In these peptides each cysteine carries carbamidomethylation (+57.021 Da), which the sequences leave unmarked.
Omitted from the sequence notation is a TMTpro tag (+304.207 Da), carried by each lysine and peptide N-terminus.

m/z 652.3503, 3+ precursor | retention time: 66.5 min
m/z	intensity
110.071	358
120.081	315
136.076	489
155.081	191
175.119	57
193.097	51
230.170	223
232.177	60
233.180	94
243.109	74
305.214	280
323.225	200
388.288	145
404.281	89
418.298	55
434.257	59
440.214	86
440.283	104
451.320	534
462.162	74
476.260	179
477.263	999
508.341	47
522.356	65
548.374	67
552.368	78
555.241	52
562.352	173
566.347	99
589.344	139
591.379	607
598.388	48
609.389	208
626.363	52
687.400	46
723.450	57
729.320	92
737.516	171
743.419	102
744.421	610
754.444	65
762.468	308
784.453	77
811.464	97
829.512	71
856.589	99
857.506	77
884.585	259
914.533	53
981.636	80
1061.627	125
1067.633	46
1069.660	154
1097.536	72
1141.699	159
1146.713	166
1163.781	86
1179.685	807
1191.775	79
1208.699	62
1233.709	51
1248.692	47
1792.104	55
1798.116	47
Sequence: none found
Measured neutral mass: 1954.029 Da

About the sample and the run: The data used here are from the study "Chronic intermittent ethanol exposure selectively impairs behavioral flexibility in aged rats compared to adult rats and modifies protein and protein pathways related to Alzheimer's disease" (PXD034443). The sample originates from Rattus norvegicus. Sample details: material: hippocampus; time: young adult (8 weeks old at start); tmt mix: ethanol gavage and water gavage rats; fraction: 20. The proteins underwent trypsin digestion. Measured on Q Exactive HF.